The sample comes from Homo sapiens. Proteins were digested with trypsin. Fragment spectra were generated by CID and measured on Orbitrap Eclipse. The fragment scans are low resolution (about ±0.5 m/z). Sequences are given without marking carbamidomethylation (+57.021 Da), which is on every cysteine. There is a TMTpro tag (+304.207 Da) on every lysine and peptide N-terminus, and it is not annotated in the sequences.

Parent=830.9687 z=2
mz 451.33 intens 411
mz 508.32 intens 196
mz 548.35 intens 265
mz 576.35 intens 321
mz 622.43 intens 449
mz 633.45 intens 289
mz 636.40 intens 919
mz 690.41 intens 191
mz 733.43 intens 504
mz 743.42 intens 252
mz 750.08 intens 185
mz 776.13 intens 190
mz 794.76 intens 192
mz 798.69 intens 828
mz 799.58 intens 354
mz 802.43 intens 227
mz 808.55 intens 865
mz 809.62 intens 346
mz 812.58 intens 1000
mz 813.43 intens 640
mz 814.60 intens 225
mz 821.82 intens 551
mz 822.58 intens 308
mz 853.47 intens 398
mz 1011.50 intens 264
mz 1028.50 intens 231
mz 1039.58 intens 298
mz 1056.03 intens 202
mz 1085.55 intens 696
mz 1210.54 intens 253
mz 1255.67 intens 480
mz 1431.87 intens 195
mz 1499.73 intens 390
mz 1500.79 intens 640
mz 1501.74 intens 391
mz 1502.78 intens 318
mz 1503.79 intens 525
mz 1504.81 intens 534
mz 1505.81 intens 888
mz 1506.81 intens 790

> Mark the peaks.
y1 +K (451.33); y3 +GN (622.43); y4 +W (808.55); y6 +GY (1028.50); y7 +G (1085.55); y9 +GL (1255.67); b3 +TGL (576.35); b4 +G (633.45); b5 +G (690.41); b6 +Y (853.47); b7 +W (1039.58); b9 +GN (1210.54); y6-NH3 (1011.50); a3 or y2-NH3 (548.35); parent-H2O²⁺ (821.82); y4 isotope (809.62)

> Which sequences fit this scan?
TGLGGYWGNK [0.99]

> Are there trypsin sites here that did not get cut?
The peptide contains none.

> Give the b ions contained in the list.
b3, b4, b5, b6, b7 and b9.